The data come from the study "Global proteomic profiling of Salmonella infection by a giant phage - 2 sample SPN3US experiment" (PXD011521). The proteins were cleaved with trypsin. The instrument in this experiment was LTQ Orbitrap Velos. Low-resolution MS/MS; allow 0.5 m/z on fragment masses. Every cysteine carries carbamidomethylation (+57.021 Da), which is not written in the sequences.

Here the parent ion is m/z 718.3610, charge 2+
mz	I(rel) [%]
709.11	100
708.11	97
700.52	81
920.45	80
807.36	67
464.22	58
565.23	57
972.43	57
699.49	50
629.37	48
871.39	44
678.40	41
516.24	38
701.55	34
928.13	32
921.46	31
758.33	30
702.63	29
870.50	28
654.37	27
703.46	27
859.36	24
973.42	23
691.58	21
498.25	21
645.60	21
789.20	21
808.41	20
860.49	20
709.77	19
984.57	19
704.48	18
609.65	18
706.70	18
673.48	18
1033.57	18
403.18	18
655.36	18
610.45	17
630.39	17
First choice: DADTLLELTETSK [almost certain, 99%]
Monoisotopic mass: 1434.7090 Da | Mass error: -1.1 ppm | Backbone bonds with an ion: 6 of 12 | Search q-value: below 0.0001 | Precursor neutral mass: 1434.707 Da | Order not shown by the fragments: D1-T4, E10-K13
Assignments: [(403.18, "b4"), (464.22, "y4"), (498.25, "b5-18"), (516.24, "b5"), (565.23, "y5"), (629.37, "b6"), (630.39, "b6 13C"), (678.40, "y6"), (709.11, "precursor-18^2+"), (758.33, "b7"), (807.36, "y7"), (808.41, "y7 13C"), (871.39, "b8"), (920.45, "y8"), (921.46, "y8 13C"), (972.43, "b9"), (973.42, "b9 13C"), (1033.57, "y9")]